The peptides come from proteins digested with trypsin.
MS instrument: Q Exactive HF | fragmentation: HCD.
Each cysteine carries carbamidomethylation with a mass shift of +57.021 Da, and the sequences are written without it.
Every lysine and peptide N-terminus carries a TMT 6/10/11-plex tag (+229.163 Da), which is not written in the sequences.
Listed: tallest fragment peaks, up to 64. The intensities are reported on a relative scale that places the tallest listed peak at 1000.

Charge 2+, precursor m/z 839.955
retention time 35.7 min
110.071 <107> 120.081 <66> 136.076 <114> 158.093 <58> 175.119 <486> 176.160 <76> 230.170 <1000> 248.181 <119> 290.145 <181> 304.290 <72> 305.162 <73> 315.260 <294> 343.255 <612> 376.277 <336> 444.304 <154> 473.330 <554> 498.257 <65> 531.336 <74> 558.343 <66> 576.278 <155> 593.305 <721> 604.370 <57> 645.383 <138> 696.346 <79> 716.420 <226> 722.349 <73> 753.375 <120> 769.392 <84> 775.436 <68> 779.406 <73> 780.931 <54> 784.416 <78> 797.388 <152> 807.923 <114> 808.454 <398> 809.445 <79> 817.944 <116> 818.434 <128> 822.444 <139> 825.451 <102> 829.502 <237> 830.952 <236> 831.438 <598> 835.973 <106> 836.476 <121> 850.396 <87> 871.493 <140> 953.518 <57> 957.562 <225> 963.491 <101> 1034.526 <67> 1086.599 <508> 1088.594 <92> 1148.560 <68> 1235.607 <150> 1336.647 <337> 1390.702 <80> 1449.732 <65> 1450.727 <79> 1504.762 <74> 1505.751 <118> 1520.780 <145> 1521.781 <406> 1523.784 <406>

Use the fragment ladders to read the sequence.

The precursor sits at m/z 839.955 with charge 2+, so the neutral mass is 1677.895 Da.

Stepping through the y ions from the C-terminus, beginning from water plus a proton (19.018):
y1 175.119: +156.101 = R
y(n) 593.305: +418.186 = an unresolved gap
y(n) 722.349: +129.044 = E
y(n) 850.396: +128.047 = Q
y(n) 963.491: +113.095 = L/I
y(n) 1034.526: +71.035 = A
y(n) 1148.560: +114.034 = N
y(n) 1235.607: +87.047 = S
y(n) 1336.647: +101.040 = T
Gap between the last y ion and the whole peptide (MH+): 342.26 = L/I with the terminal +229.16

For the b series, read from the N-terminus and start from a proton (1.007):
b1 343.255: +342.248 = L/I with the terminal +229.16
b2 444.304: +101.049 = T
b3 531.336: +87.032 = S
b4 645.383: +114.047 = N
b5 716.420: +71.037 = A
b6 829.502: +113.082 = L/I
b7 957.562: +128.060 = Q
b8 1086.599: +129.037 = E

These singly charged ions give only part of the sequence: LTSNALQE[418.186 Da]R. Mass does not tell L from I, so L stands for either.

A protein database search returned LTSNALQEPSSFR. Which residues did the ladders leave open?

418.186: PSSF, 418.185 by calculation
Its calculated mass is 1677.889 Da, and the precursor gives 1677.895.

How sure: almost certain
Ions assigned: 120.081 = imm(F), 158.093 = y_1-17, 175.119 = y_1, 230.170 = cleaved tag, 305.162 = y_2-17, 315.260 = a_1, 343.255 = b_1, 444.304 = b_2, 531.336 = b_3, 576.278 = y_5-17, 593.305 = y_5, 645.383 = b_4, 716.420 = b_5, 722.349 = y_6, 829.502 = b_6, 830.952 = precursor-18^2, 831.438 = precursor-17^2, 850.396 = y_7, 957.562 = b_7, 963.491 = y_8, 1034.526 = y_9, 1086.599 = b_8, 1148.560 = y_10, 1235.607 = y_11, 1336.647 = y_12